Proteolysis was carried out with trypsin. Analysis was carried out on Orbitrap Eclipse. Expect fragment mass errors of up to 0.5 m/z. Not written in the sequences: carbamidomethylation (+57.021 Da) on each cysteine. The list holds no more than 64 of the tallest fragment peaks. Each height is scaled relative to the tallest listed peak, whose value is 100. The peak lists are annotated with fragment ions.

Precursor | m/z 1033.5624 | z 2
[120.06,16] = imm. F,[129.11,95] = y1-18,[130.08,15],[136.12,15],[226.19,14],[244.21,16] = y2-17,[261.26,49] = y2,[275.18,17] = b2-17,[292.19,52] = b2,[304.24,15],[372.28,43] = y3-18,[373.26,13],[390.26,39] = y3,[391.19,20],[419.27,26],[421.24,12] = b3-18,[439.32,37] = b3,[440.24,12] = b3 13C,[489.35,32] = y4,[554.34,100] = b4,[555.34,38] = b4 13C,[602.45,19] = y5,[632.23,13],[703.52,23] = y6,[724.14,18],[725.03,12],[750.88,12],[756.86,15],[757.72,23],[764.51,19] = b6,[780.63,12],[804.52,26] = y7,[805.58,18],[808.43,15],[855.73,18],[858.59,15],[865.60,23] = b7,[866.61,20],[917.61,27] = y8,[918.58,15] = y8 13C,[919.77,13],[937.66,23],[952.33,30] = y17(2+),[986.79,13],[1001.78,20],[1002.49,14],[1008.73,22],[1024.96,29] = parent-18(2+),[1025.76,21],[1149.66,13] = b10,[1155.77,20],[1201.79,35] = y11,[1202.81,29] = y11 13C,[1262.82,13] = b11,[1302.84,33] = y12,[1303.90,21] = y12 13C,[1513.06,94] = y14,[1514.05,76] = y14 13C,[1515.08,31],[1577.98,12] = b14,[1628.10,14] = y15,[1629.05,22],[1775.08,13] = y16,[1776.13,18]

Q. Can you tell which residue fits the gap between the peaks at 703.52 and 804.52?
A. The spacing of 101.00 matches threonine (T), whose residue mass is 101.05.

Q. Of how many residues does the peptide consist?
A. Number of residues: 18.

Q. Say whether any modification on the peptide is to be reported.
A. No, none to report.

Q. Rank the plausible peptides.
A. YKFDPLTGNLLTTLVENK
Conf.: 0.99

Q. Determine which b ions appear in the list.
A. b2, b3, b4, b6, b7, b10, b11 and b14.

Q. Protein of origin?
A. ATP synthase F1, delta subunit protein (TGME49_284540, A0A125YKG0), residues 138 to 155.